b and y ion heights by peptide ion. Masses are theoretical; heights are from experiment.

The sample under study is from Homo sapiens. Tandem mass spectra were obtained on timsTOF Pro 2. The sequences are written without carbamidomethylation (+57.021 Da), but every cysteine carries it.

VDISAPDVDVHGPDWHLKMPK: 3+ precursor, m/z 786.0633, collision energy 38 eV
215.103 [616] <b2>
415.219 [427] <b4>
486.256 [1000] <b5>
503.301 [420] <y4>
722.880 [616] <y12(2+)>
780.393 [522] <y13(2+)>
829.927 [377] <y14(2+)>
912.431 [290] <b9>
935.967 [884] <y16(2+)>
971.486 [681] <y17(2+)>
1011.499 [572] <b10>
1015.002 [602] <y18(2+)>
1054.550 [167] <y8>
1071.544 [993] <y19(2+)>
1129.057 [667] <y20(2+)>
1208.625 [413] <y10>
1345.683 [558] <y11>

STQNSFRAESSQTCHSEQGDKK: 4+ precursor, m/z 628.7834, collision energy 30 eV
390.235 [975] <y3>
746.328 [756] <y13(2+)>
810.850 [529] <y14(2+)>
928.448 [1000] <y8>
1088.479 [412] <y9>

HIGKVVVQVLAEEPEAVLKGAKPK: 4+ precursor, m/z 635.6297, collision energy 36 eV
244.166 [437] <y2>
251.150 [517] <b2>
420.787 [391] <y8(2+)>
431.269 [471] <b8(2+)>
436.267 [201] <b4>
456.305 [638] <y9(2+)>
480.803 [552] <b9(2+)>
500.319 [500] <y5>
535.335 [299] <b5>
537.345 [437] <b10(2+)>
569.353 [563] <y11(2+)>
572.864 [448] <b11(2+)>
628.414 [287] <y6>
633.874 [489] <y12(2+)>
634.404 [540] <b6>
637.385 [1000] <b12(2+)>
698.396 [822] <y13(2+)>
733.472 [305] <b7>
733.914 [477] <y14(2+)>
741.498 [75] <y7>
790.456 [437] <y15(2+)>
814.954 [374] <b15(2+)>
840.567 [328] <y8>
850.473 [661] <b16(2+)>
861.531 [230] <b8>
911.604 [362] <y9>
1040.646 [121] <y10>
1073.683 [259] <b10>
1137.699 [121] <y11>
1266.742 [339] <y12>
1395.784 [224] <y13>
1466.821 [270] <y14>

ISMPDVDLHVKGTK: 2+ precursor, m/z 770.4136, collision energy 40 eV
305.182 [685] <y3>
332.164 [1000] <b3>
433.277 [874] <y4>
532.345 [585] <y5>
544.244 [216] <b5>
643.312 [541] <b6>
669.404 [729] <y6>
758.339 [351] <b7>
782.488 [729] <y7>
897.515 [901] <y8>
996.584 [478] <y9>
1008.482 [595] <b9>
1111.611 [469] <y10>
1208.663 [784] <y11>
1235.645 [333] <b11>
1339.704 [712] <y12>
1393.714 [90] <b13>
1426.736 [648] <y13>